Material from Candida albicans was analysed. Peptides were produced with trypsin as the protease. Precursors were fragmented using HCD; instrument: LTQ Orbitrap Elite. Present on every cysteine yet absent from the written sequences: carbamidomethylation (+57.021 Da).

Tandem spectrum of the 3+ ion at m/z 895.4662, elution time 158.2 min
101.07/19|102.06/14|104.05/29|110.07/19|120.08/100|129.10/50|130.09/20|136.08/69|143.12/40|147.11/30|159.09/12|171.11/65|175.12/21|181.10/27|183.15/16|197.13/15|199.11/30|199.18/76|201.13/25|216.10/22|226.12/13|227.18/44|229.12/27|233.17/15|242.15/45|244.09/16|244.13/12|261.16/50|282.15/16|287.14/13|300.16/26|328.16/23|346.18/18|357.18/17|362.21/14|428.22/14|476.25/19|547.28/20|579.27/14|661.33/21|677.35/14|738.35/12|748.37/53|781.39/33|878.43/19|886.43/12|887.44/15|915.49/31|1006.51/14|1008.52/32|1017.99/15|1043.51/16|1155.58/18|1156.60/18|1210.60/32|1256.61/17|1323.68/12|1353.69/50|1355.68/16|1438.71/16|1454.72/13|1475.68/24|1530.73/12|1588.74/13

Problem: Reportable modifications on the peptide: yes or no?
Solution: No.

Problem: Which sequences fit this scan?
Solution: LITSSGLQDIAMTPTFLFSNANTNK (99%)

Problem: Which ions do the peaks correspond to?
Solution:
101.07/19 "immonium Q"|102.06/14 "?"|104.05/29 "immonium M"|110.07/19 "?"|120.08/100 "immonium F"|129.10/50 "y1-18"|130.09/20 "y1-17"|136.08/69 "?"|143.12/40 "internal GL-28"|147.11/30 "y1"|159.09/12 "?"|171.11/65 "internal GL"|175.12/21 "?"|181.10/27 "internal TP-18"|183.15/16 "?"|197.13/15 "?"|199.11/30 "internal TP"|199.18/76 "a2"|201.13/25 "internal DI-28"|216.10/22 "internal NT"|226.12/13 "?"|227.18/44 "b2"|229.12/27 "internal DI"|233.17/15 "?"|242.15/45 "internal LQ"|244.09/16 "internal QD"|244.13/12 "y2-17"|261.16/50 "y2"|282.15/16 "?"|287.14/13 "internal ANT"|300.16/26 "internal DIA"|328.16/23 "?"|346.18/18 "internal PTF"|357.18/17 "internal LQD"|362.21/14 "y3"|428.22/14 "internal QDIA"|476.25/19 "y4"|547.28/20 "y5"|579.27/14 "?"|661.33/21 "y6"|677.35/14 "y12^2+"|738.35/12 "?"|748.37/53 "y7"|781.39/33 "?"|878.43/19 "?"|886.43/12 "?"|887.44/15 "?"|915.49/31 "b9"|1006.51/14 "?"|1008.52/32 "y9"|1017.99/15 "?"|1043.51/16 "?"|1155.58/18 "y10"|1156.60/18 "?"|1210.60/32 "?"|1256.61/17 "?"|1323.68/12 "?"|1353.69/50 "y12"|1355.68/16 "?"|1438.71/16 "?"|1454.72/13 "?"|1475.68/24 "?"|1530.73/12 "?"|1588.74/13 "?"

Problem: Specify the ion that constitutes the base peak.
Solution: Peak at m/z 120.08, assigned immonium F: the immonium ion of phenylalanine.

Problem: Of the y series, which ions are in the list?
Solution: y1, y2, y3, y4, y5, y6, y7, y9, y10 and y12.